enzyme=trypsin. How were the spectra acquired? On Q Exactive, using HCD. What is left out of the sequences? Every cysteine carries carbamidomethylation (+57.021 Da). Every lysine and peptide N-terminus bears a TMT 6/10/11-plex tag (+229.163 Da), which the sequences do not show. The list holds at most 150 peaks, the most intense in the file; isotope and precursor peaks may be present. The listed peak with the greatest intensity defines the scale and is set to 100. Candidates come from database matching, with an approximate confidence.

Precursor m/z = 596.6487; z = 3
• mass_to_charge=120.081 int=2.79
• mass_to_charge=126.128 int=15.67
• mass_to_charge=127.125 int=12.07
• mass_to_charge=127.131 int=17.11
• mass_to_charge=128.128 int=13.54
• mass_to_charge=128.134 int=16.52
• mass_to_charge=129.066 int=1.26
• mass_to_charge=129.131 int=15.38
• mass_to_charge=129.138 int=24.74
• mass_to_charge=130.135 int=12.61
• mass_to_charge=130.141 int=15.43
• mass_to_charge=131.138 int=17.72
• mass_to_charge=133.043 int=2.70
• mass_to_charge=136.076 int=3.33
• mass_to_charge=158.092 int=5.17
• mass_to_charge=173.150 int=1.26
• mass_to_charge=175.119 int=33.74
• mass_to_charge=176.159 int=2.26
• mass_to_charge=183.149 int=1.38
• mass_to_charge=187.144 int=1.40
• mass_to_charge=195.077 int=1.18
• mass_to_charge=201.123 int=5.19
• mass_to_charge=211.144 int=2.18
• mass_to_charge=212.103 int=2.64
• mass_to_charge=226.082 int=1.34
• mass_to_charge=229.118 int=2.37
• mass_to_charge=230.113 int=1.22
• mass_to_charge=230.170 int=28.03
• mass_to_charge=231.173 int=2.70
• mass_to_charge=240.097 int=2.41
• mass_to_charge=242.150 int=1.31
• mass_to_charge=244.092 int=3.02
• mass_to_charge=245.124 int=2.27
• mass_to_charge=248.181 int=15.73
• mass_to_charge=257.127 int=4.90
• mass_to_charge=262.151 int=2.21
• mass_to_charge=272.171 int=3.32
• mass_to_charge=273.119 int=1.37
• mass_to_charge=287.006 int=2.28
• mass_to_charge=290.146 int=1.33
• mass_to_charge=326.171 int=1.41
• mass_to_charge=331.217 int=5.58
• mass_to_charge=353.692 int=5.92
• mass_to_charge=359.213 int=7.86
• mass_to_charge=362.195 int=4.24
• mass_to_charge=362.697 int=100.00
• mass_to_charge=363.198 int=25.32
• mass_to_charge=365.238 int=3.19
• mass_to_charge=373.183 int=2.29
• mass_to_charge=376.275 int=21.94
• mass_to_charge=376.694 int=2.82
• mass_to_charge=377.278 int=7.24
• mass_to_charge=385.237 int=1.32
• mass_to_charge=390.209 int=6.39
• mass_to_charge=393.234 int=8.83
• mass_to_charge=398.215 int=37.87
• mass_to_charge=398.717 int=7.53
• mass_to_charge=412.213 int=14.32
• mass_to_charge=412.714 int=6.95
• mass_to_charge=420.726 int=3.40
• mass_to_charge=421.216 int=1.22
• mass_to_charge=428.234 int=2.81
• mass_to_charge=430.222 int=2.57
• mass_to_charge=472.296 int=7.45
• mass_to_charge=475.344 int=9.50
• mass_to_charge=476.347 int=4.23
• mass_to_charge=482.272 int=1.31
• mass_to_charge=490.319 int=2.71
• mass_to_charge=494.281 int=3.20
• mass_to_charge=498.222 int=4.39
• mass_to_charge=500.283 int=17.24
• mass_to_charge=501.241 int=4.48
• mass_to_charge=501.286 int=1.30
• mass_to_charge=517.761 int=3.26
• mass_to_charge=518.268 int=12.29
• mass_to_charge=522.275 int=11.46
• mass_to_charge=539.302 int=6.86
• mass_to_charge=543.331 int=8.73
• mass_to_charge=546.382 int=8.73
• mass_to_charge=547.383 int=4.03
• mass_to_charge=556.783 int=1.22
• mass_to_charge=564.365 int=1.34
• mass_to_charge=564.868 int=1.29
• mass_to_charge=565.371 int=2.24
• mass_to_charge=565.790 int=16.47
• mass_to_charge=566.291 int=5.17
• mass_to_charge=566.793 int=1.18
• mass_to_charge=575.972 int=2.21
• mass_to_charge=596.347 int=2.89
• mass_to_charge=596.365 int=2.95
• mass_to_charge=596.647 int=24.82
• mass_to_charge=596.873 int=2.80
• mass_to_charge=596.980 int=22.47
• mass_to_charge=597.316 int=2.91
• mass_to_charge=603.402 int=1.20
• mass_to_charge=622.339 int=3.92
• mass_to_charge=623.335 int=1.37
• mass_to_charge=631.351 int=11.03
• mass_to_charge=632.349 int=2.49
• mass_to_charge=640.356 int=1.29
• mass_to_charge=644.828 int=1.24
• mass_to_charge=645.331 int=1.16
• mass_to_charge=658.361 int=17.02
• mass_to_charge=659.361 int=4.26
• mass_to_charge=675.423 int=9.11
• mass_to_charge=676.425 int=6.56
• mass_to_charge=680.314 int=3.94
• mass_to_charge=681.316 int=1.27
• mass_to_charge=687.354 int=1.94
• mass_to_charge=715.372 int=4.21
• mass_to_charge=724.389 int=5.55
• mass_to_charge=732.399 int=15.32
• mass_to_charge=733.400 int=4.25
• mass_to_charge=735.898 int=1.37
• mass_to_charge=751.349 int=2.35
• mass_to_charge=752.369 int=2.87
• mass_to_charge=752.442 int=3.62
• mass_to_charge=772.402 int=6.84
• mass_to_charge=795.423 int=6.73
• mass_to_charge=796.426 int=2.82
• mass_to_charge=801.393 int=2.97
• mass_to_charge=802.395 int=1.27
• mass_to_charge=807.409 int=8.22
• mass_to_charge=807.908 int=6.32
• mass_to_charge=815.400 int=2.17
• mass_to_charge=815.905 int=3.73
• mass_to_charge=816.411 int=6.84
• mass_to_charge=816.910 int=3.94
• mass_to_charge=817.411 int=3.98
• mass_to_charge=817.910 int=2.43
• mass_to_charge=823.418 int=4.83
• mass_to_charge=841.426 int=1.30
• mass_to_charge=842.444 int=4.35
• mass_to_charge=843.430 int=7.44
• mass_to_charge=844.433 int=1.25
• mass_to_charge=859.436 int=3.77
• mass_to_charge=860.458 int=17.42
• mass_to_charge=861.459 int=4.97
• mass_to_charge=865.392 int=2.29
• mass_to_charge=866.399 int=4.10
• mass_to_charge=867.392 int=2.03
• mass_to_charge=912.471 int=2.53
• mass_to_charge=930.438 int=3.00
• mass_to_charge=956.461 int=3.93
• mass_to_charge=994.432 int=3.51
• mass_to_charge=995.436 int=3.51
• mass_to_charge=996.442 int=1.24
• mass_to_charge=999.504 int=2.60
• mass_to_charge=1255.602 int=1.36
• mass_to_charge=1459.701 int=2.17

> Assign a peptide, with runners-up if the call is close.
ELADNSCLRPIDR (0.99)

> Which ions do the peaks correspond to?
175.119 y1+, 230.170 cleaved tag, 596.647 precursor+++, 129.138 reporter ion, 596.980 precursor+++ 13C, 131.138 reporter ion, 500.283 y4+, 127.131 reporter ion, 658.361 b4+, 128.134 reporter ion, 565.790 y9++, 126.128 reporter ion, 130.141 reporter ion, 129.131 reporter ion, 128.128 reporter ion, 130.135 reporter ion, 127.125 reporter ion, 543.331 b3+, 807.409 b12++, 359.213 b1+, 472.296 b2+, 772.402 b5+, 807.908 b12++ 13C, 331.217 a1+, 566.291 y9++ 13C, 158.092 y1-NH3+, 659.361 b4+ 13C, 859.436 b6+, 752.442 y6-NH3+, 597.316 precursor+++ 13C2, 231.173 cleaved tag 13C, 133.043 imm. C(cam), 999.504 y8-NH3+, 430.222 CLR internal, 912.471 y7-NH3+, 326.171 PID internal, 273.119 y2-NH3+, 290.146 y2+, 385.237 y6++, 482.272 y4-H2O+, 841.426 b6-H2O+, 501.286 y4+ 13C, 640.356 b4-H2O+, 644.828 b9++, 556.783 y9-H2O++, 566.793 y9++ 13C2, 645.331 b9++ 13C

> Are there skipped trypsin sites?
No missed cleavages.